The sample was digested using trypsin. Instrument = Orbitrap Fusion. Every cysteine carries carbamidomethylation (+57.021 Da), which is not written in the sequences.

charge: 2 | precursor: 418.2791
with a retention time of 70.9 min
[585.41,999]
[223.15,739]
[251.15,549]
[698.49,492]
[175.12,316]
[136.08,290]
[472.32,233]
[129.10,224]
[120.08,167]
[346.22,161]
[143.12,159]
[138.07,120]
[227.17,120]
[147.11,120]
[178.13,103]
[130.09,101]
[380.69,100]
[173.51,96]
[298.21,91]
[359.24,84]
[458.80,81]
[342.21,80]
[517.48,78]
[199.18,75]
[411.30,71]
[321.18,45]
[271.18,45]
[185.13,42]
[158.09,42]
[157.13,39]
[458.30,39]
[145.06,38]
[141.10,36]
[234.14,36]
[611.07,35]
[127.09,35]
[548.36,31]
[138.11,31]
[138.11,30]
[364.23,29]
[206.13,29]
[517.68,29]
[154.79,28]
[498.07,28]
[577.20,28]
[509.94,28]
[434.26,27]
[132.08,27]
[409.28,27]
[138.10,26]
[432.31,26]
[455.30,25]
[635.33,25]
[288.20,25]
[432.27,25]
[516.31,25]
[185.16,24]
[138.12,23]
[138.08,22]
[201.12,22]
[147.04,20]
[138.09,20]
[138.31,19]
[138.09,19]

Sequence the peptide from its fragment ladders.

Precursor: m/z 418.2791; charge: 2+; neutral mass: 834.544 Da.

y series, reading in from the C-terminus, initial value water plus a proton (19.018):
y1 175.12: +156.10 = R
y2 288.20: +113.08 = L/I
y3 359.24: +71.04 = A
y4 472.32: +113.08 = L/I
y5 585.41: +113.09 = L/I
y6 698.49: +113.08 = L/I
From the last y ion to the whole peptide (MH+): 137.06 = H

Here is the b series, read from the N-terminus and starting from a proton (1.007):
b2 251.15: +250.14 = a gap that could be H + L/I
b3 364.23: +113.08 = L/I
b5 548.36: +184.13 = a gap that could be A + L/I
MH+ less water exceeds the last b ion by 269.18, corresponding to a gap that could be L/I + R

The matched peptide reads HLLLAIR and has a calculated mass of 834.544 Da. The mass differences alone cannot distinguish L from I.

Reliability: very strong, 99%
Matched peaks: 157.13 int. LA-CO | 158.09 y1-NH3 | 175.12 y1 | 185.13 int. LA | 199.18 int. LL-CO | 223.15 a2 | 227.17 int. LL | 251.15 b2 | 271.18 y2-NH3 | 288.20 y2 | 298.21 int. LLA | 342.21 y3-NH3 | 346.22 b3-H2O | 359.24 y3 | 364.23 b3 | 409.28 parent-H2O 2+ | 411.30 int. LLLA | 455.30 y4-NH3 | 472.32 y4 | 548.36 b5 | 585.41 y5 | 698.49 y6